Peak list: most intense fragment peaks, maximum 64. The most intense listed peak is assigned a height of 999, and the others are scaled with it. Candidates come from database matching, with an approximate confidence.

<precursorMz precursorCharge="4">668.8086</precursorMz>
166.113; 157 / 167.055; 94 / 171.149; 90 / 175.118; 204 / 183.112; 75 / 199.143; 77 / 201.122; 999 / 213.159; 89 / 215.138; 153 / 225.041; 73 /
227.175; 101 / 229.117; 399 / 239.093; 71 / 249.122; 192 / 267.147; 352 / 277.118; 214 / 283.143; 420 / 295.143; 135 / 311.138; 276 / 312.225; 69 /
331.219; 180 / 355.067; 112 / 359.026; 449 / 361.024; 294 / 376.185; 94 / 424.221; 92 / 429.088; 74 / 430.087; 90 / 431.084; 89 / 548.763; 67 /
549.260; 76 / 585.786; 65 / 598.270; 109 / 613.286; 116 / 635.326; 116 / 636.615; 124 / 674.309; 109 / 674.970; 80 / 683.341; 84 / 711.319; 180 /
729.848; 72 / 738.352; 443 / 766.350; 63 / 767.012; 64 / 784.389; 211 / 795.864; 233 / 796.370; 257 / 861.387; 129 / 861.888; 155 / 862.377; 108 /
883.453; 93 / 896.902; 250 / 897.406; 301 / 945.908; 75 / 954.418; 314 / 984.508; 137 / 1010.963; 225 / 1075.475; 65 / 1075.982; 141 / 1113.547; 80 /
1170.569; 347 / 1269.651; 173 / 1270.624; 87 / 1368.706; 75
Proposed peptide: DLFFELDAMDHLESFIAECDRR
Conf.: secure
Formula: C117H174N30O38S2
Monoisotopic mass: 2671.2047 Da
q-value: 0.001
Source protein: LUC7-like (Luc7l1, G3V9R0)
Location: 79-100
Neutral mass: 2671.205 Da
Order not fixed by the main ion series: D1-L2, H11-L12, S14-E18, C19-D20
Fragment annotation: y1 (175.118), y2 (331.219), y2++ (166.113), y4 (549.260), y9++ (548.763), y10++ (613.286), y12++ (738.352), y13++ (795.864), y14++ (861.387), y15++ (896.902), y15+++ (598.270), y16++ (954.418), y16+++ (636.615), y17++ (1010.963), y17+++ (674.309), y18++ (1075.475), y19+++ (766.350), b2 (229.117), b3 (376.185), y12-NH3++ (729.848), y16-NH3++ (945.908), a2 (201.122), internal FE-CO (249.122), internal FF-CO (267.147), internal FE (277.118), internal FF (295.143), y13++ isotope (796.370), y14++ isotope (861.888), y15++ isotope (897.406), y18++ isotope (1075.982)

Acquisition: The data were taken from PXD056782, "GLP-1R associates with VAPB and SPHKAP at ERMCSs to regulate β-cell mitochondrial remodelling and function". Species: Rattus norvegicus. Experimental condition: material: beta cell line (insulinoma cells); extract: anti-FLAG co-immunoprecipitate, on-bead tryptic digest. Protease: trypsin. Precursors were fragmented using HCD; instrument: Q Exactive.